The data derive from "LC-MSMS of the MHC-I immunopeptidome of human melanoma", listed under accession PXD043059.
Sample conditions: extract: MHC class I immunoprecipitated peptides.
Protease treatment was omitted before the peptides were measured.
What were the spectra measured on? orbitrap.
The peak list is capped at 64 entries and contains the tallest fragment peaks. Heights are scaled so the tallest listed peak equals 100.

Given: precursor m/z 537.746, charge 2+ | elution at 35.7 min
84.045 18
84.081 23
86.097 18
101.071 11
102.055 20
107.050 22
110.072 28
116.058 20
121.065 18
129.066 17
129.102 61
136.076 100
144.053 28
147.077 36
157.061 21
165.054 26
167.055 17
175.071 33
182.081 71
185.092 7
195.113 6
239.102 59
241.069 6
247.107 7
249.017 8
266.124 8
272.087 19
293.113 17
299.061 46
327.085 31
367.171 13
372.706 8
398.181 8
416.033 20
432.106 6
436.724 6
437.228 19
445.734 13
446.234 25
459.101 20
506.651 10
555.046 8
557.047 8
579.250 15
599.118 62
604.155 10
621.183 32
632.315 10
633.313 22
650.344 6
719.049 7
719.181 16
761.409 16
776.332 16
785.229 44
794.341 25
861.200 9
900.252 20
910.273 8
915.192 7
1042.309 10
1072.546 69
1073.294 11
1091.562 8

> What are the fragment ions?
y1 (182.08) | b2 (266.12) | b3 (367.17) | b5 (579.25) | b7 (794.34) | b7-H2O (776.33) | Imm-Q-NH3 (84.05) | Imm-Q (101.07) | Imm-H (110.07) | Imm-Y (136.08)

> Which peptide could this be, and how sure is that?
HQTPDSQVY
Estimated probability: 99%

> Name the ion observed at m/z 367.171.
The ion b3 gives the peak at m/z 367.171; it corresponds to the first 3 residues (HQT), charge 1+.

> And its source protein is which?
TBC1 domain family member 8B (TBC1D8B, Q0IIM8), residues 67 to 75.